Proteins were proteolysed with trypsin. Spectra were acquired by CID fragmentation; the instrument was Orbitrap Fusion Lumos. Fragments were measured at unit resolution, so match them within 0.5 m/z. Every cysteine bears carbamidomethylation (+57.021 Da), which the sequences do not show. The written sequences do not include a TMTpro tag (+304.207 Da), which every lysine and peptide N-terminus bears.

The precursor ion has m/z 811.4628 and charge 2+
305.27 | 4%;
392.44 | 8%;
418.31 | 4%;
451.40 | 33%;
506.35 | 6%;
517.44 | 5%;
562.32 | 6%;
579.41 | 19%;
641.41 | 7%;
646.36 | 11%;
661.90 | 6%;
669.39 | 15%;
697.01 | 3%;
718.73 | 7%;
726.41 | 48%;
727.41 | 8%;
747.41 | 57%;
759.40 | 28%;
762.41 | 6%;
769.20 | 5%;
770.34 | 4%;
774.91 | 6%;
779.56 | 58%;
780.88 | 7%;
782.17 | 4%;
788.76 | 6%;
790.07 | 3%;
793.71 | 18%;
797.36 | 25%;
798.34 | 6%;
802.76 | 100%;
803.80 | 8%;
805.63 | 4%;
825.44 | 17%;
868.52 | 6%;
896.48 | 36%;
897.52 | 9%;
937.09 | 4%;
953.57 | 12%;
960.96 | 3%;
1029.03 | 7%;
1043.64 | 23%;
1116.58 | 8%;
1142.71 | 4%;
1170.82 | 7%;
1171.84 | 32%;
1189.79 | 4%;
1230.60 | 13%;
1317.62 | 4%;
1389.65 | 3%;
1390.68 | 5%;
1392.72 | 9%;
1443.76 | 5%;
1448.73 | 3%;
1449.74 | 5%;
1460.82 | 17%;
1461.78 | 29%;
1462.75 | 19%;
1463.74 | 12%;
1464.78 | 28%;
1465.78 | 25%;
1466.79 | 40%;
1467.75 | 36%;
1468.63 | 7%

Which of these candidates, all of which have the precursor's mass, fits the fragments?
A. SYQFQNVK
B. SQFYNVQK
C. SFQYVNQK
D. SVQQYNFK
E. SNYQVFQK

SNYQVFQK, choice E.

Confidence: near certain, 99%
Fragment ions:
802.76	prec-H2O++
726.41	y3+
896.48	b5+
451.40	y1+
797.36	b4+
1043.64	b6+
579.41	y2+
825.44	y4+
669.39	b3+
1230.60	y7+
953.57	y5+
897.52	b5+ iso1
1116.58	y6+
727.41	y3+ iso1
641.41	a3+
506.35	b2+
868.52	a5+
798.34	b4+ iso1
562.32	y2-NH3+